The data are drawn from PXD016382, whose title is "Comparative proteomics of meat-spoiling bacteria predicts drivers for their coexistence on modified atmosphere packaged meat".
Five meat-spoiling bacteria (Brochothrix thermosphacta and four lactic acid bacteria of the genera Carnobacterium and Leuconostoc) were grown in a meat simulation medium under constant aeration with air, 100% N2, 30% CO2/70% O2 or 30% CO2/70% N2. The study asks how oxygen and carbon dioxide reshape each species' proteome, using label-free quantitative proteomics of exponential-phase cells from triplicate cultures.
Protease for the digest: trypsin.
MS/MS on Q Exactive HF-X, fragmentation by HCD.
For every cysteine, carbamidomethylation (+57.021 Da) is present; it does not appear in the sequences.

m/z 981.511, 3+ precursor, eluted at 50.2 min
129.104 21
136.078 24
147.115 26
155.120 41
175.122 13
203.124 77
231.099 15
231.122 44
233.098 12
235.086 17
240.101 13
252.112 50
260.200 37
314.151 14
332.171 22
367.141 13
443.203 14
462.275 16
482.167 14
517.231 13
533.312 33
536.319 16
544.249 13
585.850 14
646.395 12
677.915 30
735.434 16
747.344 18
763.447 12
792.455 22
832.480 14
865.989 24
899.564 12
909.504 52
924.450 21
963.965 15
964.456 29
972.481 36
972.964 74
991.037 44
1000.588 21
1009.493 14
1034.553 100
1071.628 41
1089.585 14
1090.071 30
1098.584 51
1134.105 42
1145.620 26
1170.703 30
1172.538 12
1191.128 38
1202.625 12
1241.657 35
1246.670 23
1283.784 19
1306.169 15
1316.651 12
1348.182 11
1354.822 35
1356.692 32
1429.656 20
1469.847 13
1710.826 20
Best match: VMTETNAQSYSFNN[Deamidated]AIVATGSRPIEIK
How sure: very strong, 98%
Alternative assignments: n/a
Modifications: deamidation on N14
Elemental formula: C127H204N34O44S
Backbone bonds with an ion: 19 of 26
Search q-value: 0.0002
Residues the ladder does not order: V1-M2, T19-E25
Assigned peaks: 129.104: y1-H2O | 136.078: imm(Y) | 147.115: y1 | 203.124: a2 | 231.099: internal TE | 231.122: b2 | 233.098: internal MT | 260.200: y2 | 314.151: internal NAQ | 332.171: b3 | 443.203: b4-H2O | 536.319: y10++ | 544.249: b5-H2O | 585.850: y11++ | 677.915: y13++ | 735.434: y14++ | 747.344: b7 | 792.455: y15++ | 865.989: y16++ | 909.504: y17++ | 991.037: y18++ | 1000.588: y9 | 1034.553: y19++ | 1071.628: y10 | 1089.585: y20-H2O++ | 1090.071: y20-NH3++ | 1098.584: y20++ | 1134.105: y21++ | 1170.703: y11 | 1191.128: y22++ | 1241.657: y23++ | 1283.784: y12 | 1306.169: y24++ | 1348.182: y25-NH3++ | 1354.822: y13 | 1356.692: y25++ | 1469.847: y14